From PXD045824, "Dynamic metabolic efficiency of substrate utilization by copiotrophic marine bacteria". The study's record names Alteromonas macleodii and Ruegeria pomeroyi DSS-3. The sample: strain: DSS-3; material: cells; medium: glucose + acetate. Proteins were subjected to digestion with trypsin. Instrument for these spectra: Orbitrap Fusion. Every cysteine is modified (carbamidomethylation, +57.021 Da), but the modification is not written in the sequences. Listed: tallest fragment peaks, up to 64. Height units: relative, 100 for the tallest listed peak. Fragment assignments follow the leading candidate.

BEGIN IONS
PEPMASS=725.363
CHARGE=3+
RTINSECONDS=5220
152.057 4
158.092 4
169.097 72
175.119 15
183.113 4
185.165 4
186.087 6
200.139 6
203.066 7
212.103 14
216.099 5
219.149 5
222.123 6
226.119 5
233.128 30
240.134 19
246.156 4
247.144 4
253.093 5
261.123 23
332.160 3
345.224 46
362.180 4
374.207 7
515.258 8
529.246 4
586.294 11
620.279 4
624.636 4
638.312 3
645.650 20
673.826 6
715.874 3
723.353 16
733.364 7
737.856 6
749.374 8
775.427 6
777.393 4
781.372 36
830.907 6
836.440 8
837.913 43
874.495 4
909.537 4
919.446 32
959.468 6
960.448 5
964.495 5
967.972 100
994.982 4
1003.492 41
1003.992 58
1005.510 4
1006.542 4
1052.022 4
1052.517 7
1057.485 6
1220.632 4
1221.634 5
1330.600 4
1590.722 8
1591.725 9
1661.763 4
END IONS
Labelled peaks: 158.09 is y1-17, 169.10 is b2, 175.12 is y1, 216.10 is internal SQ, 222.12 is b3-18, 233.13 is internal PY-28, 240.13 is b3, 261.12 is internal PY, 332.16 is internal APY, 345.22 is y3, 374.21 is internal PYL, 620.28 is y5, 638.31 is y10(2+), 645.65 is y16(3+), 673.83 is y11(2+), 733.36 is y6, 737.86 is y12(2+), 781.37 is y13(2+), 837.91 is y14(2+), 919.45 is y15(2+), 959.47 is y16-17(2+), 967.97 is y16(2+), 994.98 is y17-17(2+), 1003.49 is y17(2+), 1003.99 is y17(2+) M+1, 1052.02 is y18(2+), 1052.52 is y18(2+) M+1
Candidate peptides:
  APAPYLSQAQREELCDLGR	secure, 99%
Share of listed intensity explained: 74% | Bond coverage: 13 of 18 | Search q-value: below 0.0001 | Order taken from the database: Q10-E13, C15-D16, L17-G18